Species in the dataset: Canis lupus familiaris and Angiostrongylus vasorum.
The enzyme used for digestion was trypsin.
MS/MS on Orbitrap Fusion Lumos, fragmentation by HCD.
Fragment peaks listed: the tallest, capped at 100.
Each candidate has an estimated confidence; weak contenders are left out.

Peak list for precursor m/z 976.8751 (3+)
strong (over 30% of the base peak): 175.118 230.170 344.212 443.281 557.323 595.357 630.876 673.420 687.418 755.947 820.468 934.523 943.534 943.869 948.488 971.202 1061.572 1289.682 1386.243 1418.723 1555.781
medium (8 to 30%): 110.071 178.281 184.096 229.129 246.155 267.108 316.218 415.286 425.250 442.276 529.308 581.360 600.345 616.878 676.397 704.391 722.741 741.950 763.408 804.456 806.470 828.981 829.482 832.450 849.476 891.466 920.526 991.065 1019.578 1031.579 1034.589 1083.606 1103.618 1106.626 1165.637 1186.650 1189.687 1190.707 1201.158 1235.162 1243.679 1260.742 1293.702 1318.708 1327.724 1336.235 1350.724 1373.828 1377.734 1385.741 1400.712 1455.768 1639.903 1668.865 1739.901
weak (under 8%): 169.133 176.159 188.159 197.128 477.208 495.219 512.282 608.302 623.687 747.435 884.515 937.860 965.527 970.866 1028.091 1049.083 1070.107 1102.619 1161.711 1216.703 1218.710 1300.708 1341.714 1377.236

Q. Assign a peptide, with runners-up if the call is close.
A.
#1 (+229.16)-NVNFQK(+229.16)AIHEK(+100.02)LGQYASPVAR (90%)

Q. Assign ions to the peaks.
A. y9 (948.488), b7²⁺ (630.876), cleaved tag (230.170), y10 (1061.572), y13 (1555.781), b1 (344.212), b8²⁺ (687.418), y12 (1418.723), b6²⁺ (595.357), y11 (1289.682), b10²⁺ (820.468), y1 (175.118), b9²⁺ (755.947), b11²⁺ (934.523), b2 (443.281), precursor-NH3³⁺ (971.202), b3 (557.323), y4 (442.276), y7 (763.408), b7 (1260.742), b5 (832.450), y15 (1739.901), y4-NH3 (425.250), y14 (1668.865), y6 (600.345), y5 (529.308), b4 (704.391), b14²⁺ (1083.606), a2 (415.286), b8 (1373.828), y8 (891.466), y19²⁺ (1243.679), a4 (676.397), b12²⁺ (991.065), a1 (316.218), internal HE (267.108), y12-H2O (1400.712), y2-NH3 (229.129), imm(H) (110.071), b17-H2O²⁺ (1235.162), y2 (246.155), a5 (804.456), b13²⁺ (1019.578), y18²⁺ (1186.650), precursor-H2O³⁺ (970.866), internal PV (197.128), internal HEK(+100.02)-H2O (477.208), y16²⁺ (1049.083), y5-NH3 (512.282), internal HEK(+100.02) (495.219), internal IHEK(+100.02) (608.302), b9-NH3²⁺ (747.435), internal PV-CO (169.133)

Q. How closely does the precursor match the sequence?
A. Since the calculated m/z is 976.8747, the error works out to +0.4 ppm.

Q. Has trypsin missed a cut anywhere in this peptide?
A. 1, C-terminal to K6.

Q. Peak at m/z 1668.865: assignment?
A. Ion y14 is the peak at m/z 1668.865: the last 14 residues (IHEKLGQYASPVAR), charge 1+.

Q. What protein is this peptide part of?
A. C4a anaphylatoxin (LOC481722, A0A8P0PB17, Canis lupus), residues 834 to 854 (other genes whose proteins hold it: 1).